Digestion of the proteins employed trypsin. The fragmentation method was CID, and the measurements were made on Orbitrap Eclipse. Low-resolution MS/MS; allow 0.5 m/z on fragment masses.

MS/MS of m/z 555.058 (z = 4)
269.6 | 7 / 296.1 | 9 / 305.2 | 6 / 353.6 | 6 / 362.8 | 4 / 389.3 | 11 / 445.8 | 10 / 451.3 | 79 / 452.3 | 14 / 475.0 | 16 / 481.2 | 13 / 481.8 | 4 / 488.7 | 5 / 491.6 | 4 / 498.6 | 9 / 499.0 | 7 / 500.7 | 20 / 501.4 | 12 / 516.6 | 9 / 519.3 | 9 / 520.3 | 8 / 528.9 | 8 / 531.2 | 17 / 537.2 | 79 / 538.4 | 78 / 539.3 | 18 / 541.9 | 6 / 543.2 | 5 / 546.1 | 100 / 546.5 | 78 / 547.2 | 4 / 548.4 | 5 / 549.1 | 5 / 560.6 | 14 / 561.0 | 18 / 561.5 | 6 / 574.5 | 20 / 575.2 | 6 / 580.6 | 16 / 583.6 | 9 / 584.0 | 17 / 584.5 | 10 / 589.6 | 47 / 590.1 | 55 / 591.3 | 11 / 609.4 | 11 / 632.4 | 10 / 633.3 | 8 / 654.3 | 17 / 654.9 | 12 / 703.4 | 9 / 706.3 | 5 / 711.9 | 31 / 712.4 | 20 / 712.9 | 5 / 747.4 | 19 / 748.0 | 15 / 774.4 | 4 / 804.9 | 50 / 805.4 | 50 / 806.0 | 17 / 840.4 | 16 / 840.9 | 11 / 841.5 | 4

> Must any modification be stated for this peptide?
Yes (a TMTpro tag on the N-terminus and a TMTpro tag on K16).

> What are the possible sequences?
[TMTpro]-VDGGPNRPPLDADASK[TMTpro] - 99%

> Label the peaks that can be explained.
451.3 -> y(1); 804.9 -> b(13)^2; 711.9 -> b(11)^2; 500.7 -> b(7)^2; 747.4 -> b(12)^2; 561.0 -> y(8)^2; 654.3 -> b(10)^2; 840.4 -> b(14)^2; 452.3 -> y(1) iso1; 609.4 -> y(3) or y(9)^2; 519.3 -> b(2); 305.2 -> y(3)^2; 706.3 -> y(4)-H2O; 548.4 -> a(3); 362.8 -> y(4)^2

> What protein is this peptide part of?
Putative peptidase (KY5_7738, A0A291QML6), residues 284 to 299.

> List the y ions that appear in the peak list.
y1, y3, y4 and y8.

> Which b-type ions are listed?
b2, b7, b10, b11, b12, b13 and b14.

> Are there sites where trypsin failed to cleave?
Missed cleavages: none.